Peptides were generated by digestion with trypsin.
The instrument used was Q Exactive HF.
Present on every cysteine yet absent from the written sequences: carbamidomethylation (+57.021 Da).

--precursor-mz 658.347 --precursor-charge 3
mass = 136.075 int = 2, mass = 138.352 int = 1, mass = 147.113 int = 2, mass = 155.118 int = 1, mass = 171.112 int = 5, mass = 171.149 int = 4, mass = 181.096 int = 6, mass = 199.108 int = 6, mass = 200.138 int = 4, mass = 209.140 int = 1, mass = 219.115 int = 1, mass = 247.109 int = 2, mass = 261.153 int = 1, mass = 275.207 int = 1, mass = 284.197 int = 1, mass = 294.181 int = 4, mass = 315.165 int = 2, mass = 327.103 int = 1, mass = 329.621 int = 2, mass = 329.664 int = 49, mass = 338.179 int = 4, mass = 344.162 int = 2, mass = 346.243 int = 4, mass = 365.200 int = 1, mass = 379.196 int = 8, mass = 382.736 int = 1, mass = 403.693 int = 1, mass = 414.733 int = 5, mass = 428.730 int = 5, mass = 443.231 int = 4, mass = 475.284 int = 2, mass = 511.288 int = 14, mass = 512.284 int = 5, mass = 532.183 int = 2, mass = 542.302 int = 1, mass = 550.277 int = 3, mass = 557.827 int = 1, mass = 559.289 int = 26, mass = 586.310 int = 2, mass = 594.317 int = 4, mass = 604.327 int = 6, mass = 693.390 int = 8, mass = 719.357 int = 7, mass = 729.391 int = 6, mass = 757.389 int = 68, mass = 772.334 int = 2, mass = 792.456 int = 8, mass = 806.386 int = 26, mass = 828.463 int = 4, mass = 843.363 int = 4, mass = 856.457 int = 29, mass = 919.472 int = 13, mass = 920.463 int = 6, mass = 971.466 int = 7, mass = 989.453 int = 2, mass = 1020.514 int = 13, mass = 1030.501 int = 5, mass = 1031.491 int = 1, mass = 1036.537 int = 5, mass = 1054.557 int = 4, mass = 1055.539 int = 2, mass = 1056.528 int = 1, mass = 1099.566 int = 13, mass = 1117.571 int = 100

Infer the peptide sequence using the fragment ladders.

The uncharged mass of the precursor at m/z 658.347 (3+) is 1972.019 Da.

Stepping through the y ions from the C-terminus, beginning from water plus a proton (19.018):
y1 147.113: +128.095 = K
y2 275.207: +128.094 = K
y3 346.243: +71.036 = A
y4 475.284: +129.041 = E
y5 604.327: +129.043 = E
y6 719.357: +115.030 = D
y7 806.386: +87.029 = S
y8 919.472: +113.086 = L/I
y9 1020.514: +101.042 = T
y10 1117.571: +97.057 = P
Interval from the last y ion to the full peptide (MH+): 855.46 = residues not identified by this step

b-ion ladder, read starting at the N-terminus, from a single proton (1.007):
b(n) 315.165: +314.158 = a gap that may be K + W, or Q + W (this step gives no order)
b(n) 511.288: +196.123 = a gap that may be P + V (this step gives no order)
b(n) 757.389: +246.101 = a gap that may be M(+15.99) + V (this step gives no order)
b(n) 856.457: +99.068 = V
b(n) 1054.557: +198.100 = a gap that may be P + T (this step gives no order)

What the steps support is (314.158 Da)(196.123 Da)(246.101 Da)VPTLSDEEAKK; they leave the rest open. L = Leu or Ile.

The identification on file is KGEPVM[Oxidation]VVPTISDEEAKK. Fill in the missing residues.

314.158 Da is KGE, whose residues add up to 314.159.
196.123 Da is PV, whose residues add up to 196.121.
246.101 Da is M[Oxidation]V, whose residues add up to 246.104.
The whole peptide comes to 1972.019 Da, against 1972.019 measured.

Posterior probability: 0.99
Marked peaks: 147.11: y1 | 275.21: y2 | 346.24: y3 | 475.28: y4 | 604.33: y5 | 719.36: y6 | 806.39: y7 | 403.69: y7++ | 919.47: y8 | 1020.51: y9 | 1117.57: y10 | 559.29: y10++ | 315.17: b3 | 511.29: b5 | 329.66: b6++ | 757.39: b7 | 379.20: b7++ | 856.46: b8 | 428.73: b8++ | 1054.56: b10 | 1099.57: y10-H2O | 550.28: y10-H2O++ | 693.39: b7-CH4SO | 792.46: b8-CH4SO | 1036.54: b10-H2O | 729.39: a7 | 828.46: a8 | 171.11: internal-PT-CO | 181.10: internal-PT-H2O | 199.11: internal-PT | 200.14: internal-AK | 219.12: internal-VM[Oxidation]-CO | 247.11: internal-VM[Oxidation] | 344.16: internal-PVM[Oxidation] | 443.23: internal-PVM[Oxidation]V | 542.30: internal-PVM[Oxidation]VV